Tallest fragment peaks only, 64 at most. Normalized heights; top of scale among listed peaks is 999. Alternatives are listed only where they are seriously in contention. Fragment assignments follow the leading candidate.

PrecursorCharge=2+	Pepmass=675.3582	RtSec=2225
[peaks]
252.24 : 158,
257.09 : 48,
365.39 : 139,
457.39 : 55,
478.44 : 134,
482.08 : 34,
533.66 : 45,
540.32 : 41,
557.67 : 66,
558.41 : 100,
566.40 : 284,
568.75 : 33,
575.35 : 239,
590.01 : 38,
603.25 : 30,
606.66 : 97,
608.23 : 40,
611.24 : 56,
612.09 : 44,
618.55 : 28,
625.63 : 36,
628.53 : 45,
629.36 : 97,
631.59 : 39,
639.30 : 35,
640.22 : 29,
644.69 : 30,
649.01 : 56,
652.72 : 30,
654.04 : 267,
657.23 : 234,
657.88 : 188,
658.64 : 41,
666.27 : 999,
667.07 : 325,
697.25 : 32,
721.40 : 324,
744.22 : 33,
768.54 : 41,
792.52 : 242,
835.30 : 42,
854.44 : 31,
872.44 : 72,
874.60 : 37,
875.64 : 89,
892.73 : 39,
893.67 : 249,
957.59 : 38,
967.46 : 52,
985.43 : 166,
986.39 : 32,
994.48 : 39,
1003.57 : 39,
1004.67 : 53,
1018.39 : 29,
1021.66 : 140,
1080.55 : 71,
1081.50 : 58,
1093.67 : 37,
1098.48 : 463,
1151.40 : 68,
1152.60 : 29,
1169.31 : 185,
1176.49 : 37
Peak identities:
y2: 252.24
y3: 365.39
b4: 457.39
y4: 478.44
b5-18: 540.32
b5: 558.41
y10-18^2: 566.40
y10^2: 575.35
y5: 606.66
b6-18: 611.24
b6: 629.36
precursor-18^2: 666.27
y6: 721.40
y7: 792.52
b8-18: 854.44
b8: 872.44
y8-18: 875.64
y8: 893.67
b9-18: 967.46
b9: 985.43
b9 M+1: 986.39
y9-18: 1003.57
y9-17: 1004.67
y9: 1021.66
b10-18: 1080.55
b10: 1098.48
Candidates, best first:
- AEQQTADQLLAR(+6.02), probability 99%
Theoretical neutral mass: 1348.7042 Da; Mass error: -1.8 ppm; Backbone bonds with an ion: 9 of 11; Observed mass: 1348.702 Da; Residues the ladder does not order: A1-E2, A11-R12

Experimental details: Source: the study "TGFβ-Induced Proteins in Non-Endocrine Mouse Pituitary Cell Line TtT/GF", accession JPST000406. The origin of the sample is Mus musculus. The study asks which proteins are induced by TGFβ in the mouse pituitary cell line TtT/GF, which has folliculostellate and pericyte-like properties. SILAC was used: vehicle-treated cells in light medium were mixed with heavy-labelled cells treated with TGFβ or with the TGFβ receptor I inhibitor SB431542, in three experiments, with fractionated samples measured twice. Sample conditions: strain: TtT/GF; material: cultured cells; silac mix: vehicle (light) and SB431542 TGFβ receptor I inhibitor (heavy); fraction: fraction 2. The digestion used trypsin. Acquisition instrument: LTQ Orbitrap. The fragment scans are low resolution (about ±0.5 m/z).